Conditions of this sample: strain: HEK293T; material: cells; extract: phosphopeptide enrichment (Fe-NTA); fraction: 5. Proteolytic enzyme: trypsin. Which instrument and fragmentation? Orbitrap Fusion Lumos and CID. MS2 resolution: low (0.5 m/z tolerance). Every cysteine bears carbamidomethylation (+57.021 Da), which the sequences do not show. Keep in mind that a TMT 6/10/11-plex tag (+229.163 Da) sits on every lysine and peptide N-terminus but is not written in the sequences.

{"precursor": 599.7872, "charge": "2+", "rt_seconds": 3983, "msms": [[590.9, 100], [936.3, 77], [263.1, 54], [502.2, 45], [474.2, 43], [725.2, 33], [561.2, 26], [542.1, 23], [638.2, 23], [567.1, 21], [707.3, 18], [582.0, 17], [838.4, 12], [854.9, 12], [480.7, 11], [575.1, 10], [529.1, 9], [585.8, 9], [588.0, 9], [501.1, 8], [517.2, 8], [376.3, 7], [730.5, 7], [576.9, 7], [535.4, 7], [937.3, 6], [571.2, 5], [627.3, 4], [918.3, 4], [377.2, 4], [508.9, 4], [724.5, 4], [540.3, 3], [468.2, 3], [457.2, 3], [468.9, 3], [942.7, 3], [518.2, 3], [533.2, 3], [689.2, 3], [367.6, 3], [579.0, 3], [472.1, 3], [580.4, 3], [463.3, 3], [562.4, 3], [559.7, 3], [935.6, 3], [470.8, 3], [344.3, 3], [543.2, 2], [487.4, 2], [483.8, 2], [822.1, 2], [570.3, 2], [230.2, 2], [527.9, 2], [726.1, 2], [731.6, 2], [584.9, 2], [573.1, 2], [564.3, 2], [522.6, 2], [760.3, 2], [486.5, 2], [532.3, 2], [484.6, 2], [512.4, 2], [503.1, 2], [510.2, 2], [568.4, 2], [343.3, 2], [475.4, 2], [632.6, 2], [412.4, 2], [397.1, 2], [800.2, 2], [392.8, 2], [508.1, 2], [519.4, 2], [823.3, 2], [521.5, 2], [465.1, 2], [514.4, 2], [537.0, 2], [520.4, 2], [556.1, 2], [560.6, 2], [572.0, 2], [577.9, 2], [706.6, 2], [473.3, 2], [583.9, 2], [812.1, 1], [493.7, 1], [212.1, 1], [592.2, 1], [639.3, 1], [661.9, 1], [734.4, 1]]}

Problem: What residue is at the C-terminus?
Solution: Phenylalanine (F)

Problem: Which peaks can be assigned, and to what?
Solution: 263.1 y2; 457.2 y4-NH3; 474.2 y4; 475.4 y4 iso1; 540.3 b4-H3PO4; 561.2 y5; 562.4 y5 iso1; 567.1 b3; 590.9 p-H2O 2+; 627.3 b5-H3PO4; 638.2 b4; 639.3 b4 iso1; 689.2 y7; 707.3 b5-H2O; 724.5 b6-H3PO4; 725.2 b5; 726.1 b5 iso1; 838.4 b7-H3PO4; 918.3 b7-H2O; 935.6 b8-H3PO4; 936.3 b7; 937.3 b7 iso1

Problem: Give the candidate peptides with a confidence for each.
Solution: {"S[Phospho]IGASPNPF": "99%"}

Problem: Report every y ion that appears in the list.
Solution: y2, y4, y5 and y7.

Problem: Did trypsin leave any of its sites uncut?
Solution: There are none.

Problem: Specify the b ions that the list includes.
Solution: b3, b4, b5 and b7.